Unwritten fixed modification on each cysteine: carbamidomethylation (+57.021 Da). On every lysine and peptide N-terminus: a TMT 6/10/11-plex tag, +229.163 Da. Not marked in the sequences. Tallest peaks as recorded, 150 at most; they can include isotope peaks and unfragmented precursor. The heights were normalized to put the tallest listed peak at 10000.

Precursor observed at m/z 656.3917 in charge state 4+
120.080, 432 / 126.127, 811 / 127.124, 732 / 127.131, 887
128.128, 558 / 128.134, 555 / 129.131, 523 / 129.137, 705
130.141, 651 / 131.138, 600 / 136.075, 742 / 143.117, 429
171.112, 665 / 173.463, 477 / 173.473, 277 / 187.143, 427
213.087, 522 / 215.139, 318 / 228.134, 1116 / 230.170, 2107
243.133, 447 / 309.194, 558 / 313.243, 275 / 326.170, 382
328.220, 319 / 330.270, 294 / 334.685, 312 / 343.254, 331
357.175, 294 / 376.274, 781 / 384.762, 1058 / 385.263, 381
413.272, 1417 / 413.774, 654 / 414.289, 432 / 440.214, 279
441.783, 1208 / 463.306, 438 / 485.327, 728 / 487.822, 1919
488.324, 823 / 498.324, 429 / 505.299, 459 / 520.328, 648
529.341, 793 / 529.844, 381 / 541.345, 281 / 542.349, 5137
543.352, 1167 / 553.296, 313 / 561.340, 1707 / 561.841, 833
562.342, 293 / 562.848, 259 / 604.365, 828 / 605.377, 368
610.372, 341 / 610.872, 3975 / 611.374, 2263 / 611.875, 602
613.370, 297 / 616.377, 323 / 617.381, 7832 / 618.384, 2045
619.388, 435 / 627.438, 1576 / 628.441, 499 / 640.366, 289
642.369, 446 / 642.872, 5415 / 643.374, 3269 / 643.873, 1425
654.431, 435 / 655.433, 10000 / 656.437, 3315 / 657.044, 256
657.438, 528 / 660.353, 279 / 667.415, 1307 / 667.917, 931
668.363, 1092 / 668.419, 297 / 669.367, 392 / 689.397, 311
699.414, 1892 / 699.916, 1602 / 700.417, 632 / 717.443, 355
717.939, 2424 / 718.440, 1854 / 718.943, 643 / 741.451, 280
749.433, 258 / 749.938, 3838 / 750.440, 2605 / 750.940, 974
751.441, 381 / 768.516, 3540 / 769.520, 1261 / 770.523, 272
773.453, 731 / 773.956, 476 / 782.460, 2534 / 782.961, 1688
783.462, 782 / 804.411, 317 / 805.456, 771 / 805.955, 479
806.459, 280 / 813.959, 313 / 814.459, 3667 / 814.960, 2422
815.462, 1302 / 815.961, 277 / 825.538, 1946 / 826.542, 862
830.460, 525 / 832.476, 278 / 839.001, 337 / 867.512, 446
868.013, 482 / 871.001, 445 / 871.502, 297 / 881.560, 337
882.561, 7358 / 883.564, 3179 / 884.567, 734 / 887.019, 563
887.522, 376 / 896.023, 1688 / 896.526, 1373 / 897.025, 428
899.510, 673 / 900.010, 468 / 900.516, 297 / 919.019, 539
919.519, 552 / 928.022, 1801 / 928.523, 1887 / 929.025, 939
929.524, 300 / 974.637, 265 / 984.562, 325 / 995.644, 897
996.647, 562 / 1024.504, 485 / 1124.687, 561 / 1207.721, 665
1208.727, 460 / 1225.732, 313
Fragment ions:
- y_1, 376.274
- y_2, 463.306
- y_3, 520.328
- y_4, 617.381
- y_4²⁺, 309.194
- y_5, 974.637
- y_5²⁺, 487.822
- y_6²⁺, 561.340
- y_7²⁺, 642.872
- y_8²⁺, 699.414
- y_9²⁺, 749.938
- y_10²⁺, 814.459
- y_11²⁺, 871.001
- y_12²⁺, 899.510
- y_13²⁺, 928.022
- y_14²⁺, 984.562
- b_1, 343.254
- b_2, 414.289
- b_3, 485.327
- b_4, 542.349
- b_6, 768.516
- b_7, 825.538
- b_8, 882.561
- b_9, 995.644
- b_10, 1124.687
- b_11, 1225.732
- y_6-CH4SO²⁺, 529.341
- y_7-CH4SO²⁺, 610.872
- y_8-CH4SO²⁺, 667.415
- y_9-CH4SO²⁺, 717.939
- y_10-CH4SO²⁺, 782.460
- y_10-H2O²⁺, 805.456
- y_11-CH4SO²⁺, 839.001
- y_12-CH4SO²⁺, 867.512
- y_13-CH4SO²⁺, 896.023
- y_13-H2O²⁺, 919.019
- b_11-H2O, 1207.721
- int GI-CO, 143.117
- int GI, 171.112
- int TI-CO, 187.143
- int TI, 215.139
- int LGG, 228.134
- int LE, 243.133
- int GGLE, 357.175
- int M[+15.9949]K, 505.299
- int YM[+15.9949]K, 668.363
- Imm-Y, 136.075
- intact tag, 230.170
- reporter, 126.127
- reporter, 127.124
- reporter, 127.131
- reporter, 128.128
- reporter, 128.134
- reporter, 129.131
- reporter, 129.137
- reporter, 130.141
- reporter, 131.138
- y_5²⁺ iso1, 488.324
- y_6-CH4SO²⁺ iso1, 529.844
- b_4 iso1, 543.352
- y_6²⁺ iso1, 561.841
- y_6²⁺ iso2, 562.342
- y_6²⁺ iso3, 562.848
- y_7-CH4SO²⁺ iso1, 611.374
- y_7-CH4SO²⁺ iso2, 611.875
- y_4 iso1, 618.384
- y_4 iso2, 619.388
- y_7²⁺ iso1, 643.374
- y_7²⁺ iso2, 643.873
- y_8-CH4SO²⁺ iso1, 667.917
- y_8-CH4SO²⁺ iso2, 668.419
- int YM[+15.9949]K iso1, 669.367
- y_8²⁺ iso1, 699.916
- y_8²⁺ iso2, 700.417
- y_9-CH4SO²⁺ iso1, 718.440
- y_9-CH4SO²⁺ iso2, 718.943
- y_9²⁺ iso1, 750.440
- y_9²⁺ iso2, 750.940
- y_9²⁺ iso3, 751.441
- b_6 iso1, 769.520
- b_6 iso2, 770.523
- y_10-CH4SO²⁺ iso1, 782.961
- y_10-CH4SO²⁺ iso2, 783.462
- y_10-H2O²⁺ iso1, 805.955
- y_10-H2O²⁺ iso2, 806.459
- y_10²⁺ iso1, 814.960
- y_10²⁺ iso2, 815.462
- y_10²⁺ iso3, 815.961
- b_7 iso1, 826.542
- y_12-CH4SO²⁺ iso1, 868.013
- y_11²⁺ iso1, 871.502
- b_8 iso1, 883.564
- b_8 iso2, 884.567
- y_13-CH4SO²⁺ iso1, 896.526
- y_13-CH4SO²⁺ iso2, 897.025
- y_12²⁺ iso1, 900.010
- y_12²⁺ iso2, 900.516
- y_13-H2O²⁺ iso1, 919.519
- y_13²⁺ iso1, 928.523
- y_13²⁺ iso2, 929.025
- y_13²⁺ iso3, 929.524
- b_9 iso1, 996.647
- b_11-H2O iso1, 1208.727
Best match: LAAGILGGLETIYM[+15.9949]KPGSK
P(correct): 99%
Mods: oxidation on M14
Calculated mass: 2621.5435 Da
Share of listed intensity explained: 79%
Bond coverage: 18 of 18
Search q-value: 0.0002
Protein: rRNA 2'-O-methyltransferase fibrillarin (CTHT_0067980, G0SGY2)
Protein positions: 137-155
Species: Chaetomium thermophilum
Observed mass: 2621.538 Da
Order not shown by the fragments: none

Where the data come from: Source species: Thermochaetoides thermophila. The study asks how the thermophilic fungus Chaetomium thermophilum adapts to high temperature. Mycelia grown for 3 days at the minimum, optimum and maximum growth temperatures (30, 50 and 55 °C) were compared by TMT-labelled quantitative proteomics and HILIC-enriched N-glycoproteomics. Mycelium ground in liquid nitrogen, phenol extraction, trypsin digestion, TMT-10plex labelling, high-pH reversed-phase fractionation; HILIC glycopeptide enrichment with PNGase F deglycosylation; nanoLC-MS/MS data-dependent acquisition on Orbitrap. Experimental condition: strain: CGMCC 3.17990; material: mycelium; medium: CCM medium; time: 3 days growth; temperature: 30, 50 and 55 °C mixed in one TMT set; fraction: 15. Cleaved with trypsin. Instrument: Q Exactive Plus, HCD.